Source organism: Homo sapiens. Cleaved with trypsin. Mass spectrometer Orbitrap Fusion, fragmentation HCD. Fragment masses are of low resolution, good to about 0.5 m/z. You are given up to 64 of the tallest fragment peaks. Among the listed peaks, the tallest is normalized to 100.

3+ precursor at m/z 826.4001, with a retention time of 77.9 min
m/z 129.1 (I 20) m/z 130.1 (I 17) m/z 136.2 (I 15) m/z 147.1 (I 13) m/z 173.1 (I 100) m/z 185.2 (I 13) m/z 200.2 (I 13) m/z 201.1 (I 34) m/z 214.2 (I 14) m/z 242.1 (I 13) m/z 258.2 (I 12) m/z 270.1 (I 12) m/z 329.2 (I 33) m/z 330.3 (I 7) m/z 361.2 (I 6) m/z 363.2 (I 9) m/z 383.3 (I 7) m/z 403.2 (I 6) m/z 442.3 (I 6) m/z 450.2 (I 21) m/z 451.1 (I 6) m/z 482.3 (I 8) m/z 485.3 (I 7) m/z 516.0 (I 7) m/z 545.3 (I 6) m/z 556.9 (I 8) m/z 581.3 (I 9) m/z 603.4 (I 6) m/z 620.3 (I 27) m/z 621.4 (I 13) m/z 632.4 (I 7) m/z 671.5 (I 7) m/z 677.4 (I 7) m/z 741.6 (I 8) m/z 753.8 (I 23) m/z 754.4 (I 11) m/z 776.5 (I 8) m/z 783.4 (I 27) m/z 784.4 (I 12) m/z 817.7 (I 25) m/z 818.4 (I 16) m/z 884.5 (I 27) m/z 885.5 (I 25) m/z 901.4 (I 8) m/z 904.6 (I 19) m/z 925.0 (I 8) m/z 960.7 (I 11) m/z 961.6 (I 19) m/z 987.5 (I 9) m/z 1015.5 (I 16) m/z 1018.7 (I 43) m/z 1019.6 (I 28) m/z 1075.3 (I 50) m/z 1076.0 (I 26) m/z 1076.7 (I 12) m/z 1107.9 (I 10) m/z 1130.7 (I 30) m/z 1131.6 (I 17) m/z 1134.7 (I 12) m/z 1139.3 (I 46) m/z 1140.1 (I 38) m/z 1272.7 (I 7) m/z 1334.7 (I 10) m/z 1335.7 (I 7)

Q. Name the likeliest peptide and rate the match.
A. SIQLDLERYSEQMTYGISSEK - 99%

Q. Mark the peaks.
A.
129.1 y1-H2O
136.2 Imm-Y
147.1 y1
173.1 a2
201.1 b2
258.2 y2-H2O
329.2 b3
363.2 y3
442.3 b4
450.2 y4
451.1 y4 M+1
545.3 y5-H2O
620.3 y6
621.4 y6 M+1
671.5 y12-H2O²⁺
783.4 y7
784.4 y7 M+1
884.5 y8
904.6 y15²⁺
1015.5 y9
1018.7 y17²⁺
1075.3 y18²⁺
1139.3 y19²⁺
1272.7 y11
1334.7 b11
1335.7 b11 M+1

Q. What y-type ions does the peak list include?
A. y1, y3, y4, y6, y7, y8, y9, y11, y15, y17, y18 and y19.

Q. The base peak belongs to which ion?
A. The ion a2 accounts for m/z 173.1: the first 2 residues (SI), charge 1+, minus CO.

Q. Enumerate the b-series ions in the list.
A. b2, b3, b4 and b11.

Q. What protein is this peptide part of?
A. Inhibitor of nuclear factor kappa-B kinase subunit alpha (CHUK, O15111), residues 486 to 506.